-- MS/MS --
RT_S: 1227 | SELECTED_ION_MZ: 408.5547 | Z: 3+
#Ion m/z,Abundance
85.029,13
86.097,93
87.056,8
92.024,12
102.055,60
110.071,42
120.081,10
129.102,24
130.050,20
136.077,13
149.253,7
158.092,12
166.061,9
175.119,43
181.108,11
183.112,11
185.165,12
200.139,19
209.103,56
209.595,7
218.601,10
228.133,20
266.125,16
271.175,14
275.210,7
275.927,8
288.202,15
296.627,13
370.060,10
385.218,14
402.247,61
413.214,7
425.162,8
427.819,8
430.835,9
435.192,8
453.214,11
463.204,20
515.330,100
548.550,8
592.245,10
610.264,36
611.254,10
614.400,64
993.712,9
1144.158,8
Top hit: AHGNTEVLNIR
How sure: firm
Mods: none; Formula: C51H86N18O17; Theoretical neutral mass: 1222.6418 Da; Share of listed intensity explained: 74%; Cleavages seen: 7 of 10; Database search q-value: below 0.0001; From protein: Uncharacterized protein LOC103518490 (LOC103518490, A0A3Q0JG74); Protein positions: 594-604; Species: Diaphorina citri; Observed mass: 1222.642 Da
Peak identities: 515.33 -> y4 | 86.10 -> Imm-L/I | 614.40 -> y5 | 402.25 -> y3 | 102.06 -> Imm-E | 209.10 -> b2 | 175.12 -> y1 | 110.07 -> Imm-H | 610.26 -> b6 | 463.20 -> b5-18 | 228.13 -> LN internal | 200.14 -> LN-28 internal | 266.13 -> b3 | 288.20 -> y2 | 271.18 -> y2-17 | 385.22 -> y3-17 | 296.63 -> b6-18^2+ | 158.09 -> y1-17 | 181.11 -> a2 | 592.25 -> b6-18 | 87.06 -> Imm-N

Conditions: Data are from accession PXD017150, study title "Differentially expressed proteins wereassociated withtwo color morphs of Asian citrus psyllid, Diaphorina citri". Species sampled: Diaphorina citri. Digestion protease: trypsin. Data were collected on Q Exactive.